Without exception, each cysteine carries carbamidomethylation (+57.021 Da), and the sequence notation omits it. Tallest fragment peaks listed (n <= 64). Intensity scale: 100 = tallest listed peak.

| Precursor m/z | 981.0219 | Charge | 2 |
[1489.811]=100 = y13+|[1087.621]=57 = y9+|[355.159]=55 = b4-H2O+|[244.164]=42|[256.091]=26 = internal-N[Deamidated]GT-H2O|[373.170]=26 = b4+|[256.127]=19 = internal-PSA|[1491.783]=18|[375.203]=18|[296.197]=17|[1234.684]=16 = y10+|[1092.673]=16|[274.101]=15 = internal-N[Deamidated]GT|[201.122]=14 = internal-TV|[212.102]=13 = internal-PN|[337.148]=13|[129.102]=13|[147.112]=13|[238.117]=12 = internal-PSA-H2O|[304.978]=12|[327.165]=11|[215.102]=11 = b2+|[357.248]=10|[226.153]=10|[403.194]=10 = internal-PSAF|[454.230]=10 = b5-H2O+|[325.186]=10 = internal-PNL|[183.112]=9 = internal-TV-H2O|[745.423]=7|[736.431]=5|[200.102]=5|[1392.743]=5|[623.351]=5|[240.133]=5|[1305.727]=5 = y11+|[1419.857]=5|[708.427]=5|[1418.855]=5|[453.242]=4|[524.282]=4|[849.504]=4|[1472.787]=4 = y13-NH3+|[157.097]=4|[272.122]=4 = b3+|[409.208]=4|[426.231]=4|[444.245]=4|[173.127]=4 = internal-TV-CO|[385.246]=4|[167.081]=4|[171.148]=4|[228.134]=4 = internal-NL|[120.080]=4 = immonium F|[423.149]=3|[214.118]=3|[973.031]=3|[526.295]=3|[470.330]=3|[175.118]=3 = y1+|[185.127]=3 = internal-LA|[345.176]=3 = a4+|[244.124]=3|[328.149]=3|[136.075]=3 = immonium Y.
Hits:
1) VN[Deamidated]GTVPSAFPNLYQLALR, secure
Modified residues: deamidation on N2
Chemical formula: C90H141N23O26
Precursor error: -6.4 ppm
Matched intensity: 59%
Backbone bonds with an ion: 8 of 17
Order not fixed by the main ion series: V1-N2, P6-S7, P10-L17

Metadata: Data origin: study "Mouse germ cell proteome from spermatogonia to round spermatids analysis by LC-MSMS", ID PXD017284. Species sampled: Mus musculus. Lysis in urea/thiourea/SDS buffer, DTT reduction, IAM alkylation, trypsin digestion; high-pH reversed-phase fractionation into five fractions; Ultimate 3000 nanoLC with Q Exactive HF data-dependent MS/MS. Conditions of this sample: material: male germ cells; fraction: fraction 5. Digestion: trypsin. The fragmentation method was HCD, and the measurements were made on Q Exactive HF.